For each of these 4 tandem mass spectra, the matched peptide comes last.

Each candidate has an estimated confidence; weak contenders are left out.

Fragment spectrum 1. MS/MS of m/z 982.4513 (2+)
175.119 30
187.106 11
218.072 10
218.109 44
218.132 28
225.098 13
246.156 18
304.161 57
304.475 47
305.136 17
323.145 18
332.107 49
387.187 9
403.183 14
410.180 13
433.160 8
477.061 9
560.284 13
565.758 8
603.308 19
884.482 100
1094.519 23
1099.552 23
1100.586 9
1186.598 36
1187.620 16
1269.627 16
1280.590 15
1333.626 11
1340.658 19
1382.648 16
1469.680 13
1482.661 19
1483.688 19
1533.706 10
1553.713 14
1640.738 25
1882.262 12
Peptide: TDDVEAM[Oxidation]SSQPALALDER [fairly high, 90%]
Molecular formula: C79H130N22O34S; Protein's organism: Homo sapiens
Fragment assignments:
| m/z | ion |
|---|---|
| 884.482 | y8 |
| 304.161 | y2 |
| 332.107 | b3 |
| 1186.598 | y11 |
| 175.119 | y1 |
| 603.308 | y5 |
| 1333.626 | y12 |
| 1533.706 | y14 |

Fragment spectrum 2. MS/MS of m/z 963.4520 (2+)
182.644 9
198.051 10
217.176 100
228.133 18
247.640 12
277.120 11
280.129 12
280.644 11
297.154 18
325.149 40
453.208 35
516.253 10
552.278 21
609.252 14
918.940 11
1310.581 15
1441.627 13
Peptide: [Gln->pyro-Glu]-QNVQVFEFQLTAEDM[Oxidation]K [fairly high, 90%]
Molecular formula: C85H128N20O29S; Protein's organism: Homo sapiens
Fragment assignments:
| m/z | ion |
|---|---|
| 325.149 | b3 |
| 453.208 | b4 |
| 552.278 | b5 |
| 297.154 | a3 |
| 609.252 | y5 |
| 277.120 | y2-NH3 |

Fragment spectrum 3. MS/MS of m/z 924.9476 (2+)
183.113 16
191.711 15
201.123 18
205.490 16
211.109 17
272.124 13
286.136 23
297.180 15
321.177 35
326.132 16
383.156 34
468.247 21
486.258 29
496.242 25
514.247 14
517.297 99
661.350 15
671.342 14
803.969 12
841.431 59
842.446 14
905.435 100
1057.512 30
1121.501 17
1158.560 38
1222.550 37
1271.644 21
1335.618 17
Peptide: EVDGLLTSEPM[Oxidation]GSPVSSK [fairly high, 90%]
Molecular formula: C77H129N19O31S; Protein's organism: Homo sapiens
Fragment assignments:
| m/z | ion |
|---|---|
| 905.435 | y9 |
| 517.297 | y5 |
| 1158.560 | y12-CH4SO |
| 1222.550 | y12 |
| 321.177 | y3 |
| 383.156 | b4-H2O |
| 1057.512 | y11-CH4SO |
| 496.242 | b5-H2O |
| 286.136 | DGL internal |
| 1271.644 | y13-CH4SO |
| 201.123 | a2 |
| 1121.501 | y11 |
| 211.109 | b2-H2O |
| 1335.618 | y13 |
| 326.132 | b3-H2O |
| 661.350 | y7 |
| 514.247 | b5 |
| 272.124 | VDG internal |

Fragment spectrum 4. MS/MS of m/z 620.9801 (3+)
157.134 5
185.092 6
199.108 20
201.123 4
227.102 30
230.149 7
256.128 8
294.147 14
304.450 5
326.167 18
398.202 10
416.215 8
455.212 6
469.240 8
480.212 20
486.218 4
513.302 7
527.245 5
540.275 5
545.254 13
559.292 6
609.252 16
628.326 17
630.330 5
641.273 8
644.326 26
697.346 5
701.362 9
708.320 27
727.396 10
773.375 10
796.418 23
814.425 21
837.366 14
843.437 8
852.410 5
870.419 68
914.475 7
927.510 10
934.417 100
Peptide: LKGDVDVSLPEVEGEM[Oxidation]K [high, 99%]
Molecular formula: C79H133N19O30S; Protein's organism: Homo sapiens
Fragment assignments:
| m/z | ion |
|---|---|
| 934.417 | y8 |
| 870.419 | y8-CH4SO |
| 227.102 | PE internal |
| 708.320 | y6 |
| 644.326 | y6-CH4SO |
| 796.418 | b8-H2O |
| 814.425 | b8 |
| 199.108 | b4-NH3(2+) |
| 480.212 | y4 |
| 628.326 | b6 |
| 609.252 | y5 |
| 837.366 | y7 |
| 294.147 | y2 |
| 545.254 | y5-CH4SO |
| 727.396 | b7 |
| 927.510 | b9 |
| 641.273 | PEVEGE internal |
| 416.215 | y4-CH4SO |
| 230.149 | y2-CH4SO |
| 513.302 | b5 |
| 455.212 | PEVE internal |
| 201.123 | SL internal |

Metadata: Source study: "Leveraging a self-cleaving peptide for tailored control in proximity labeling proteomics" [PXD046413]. The sample was taken from Homo sapiens. Proteins were subjected to digestion with trypsin. Acquisition was done on Q Exactive HF. Charge deconvolution was applied to those fragments whose charge was readable.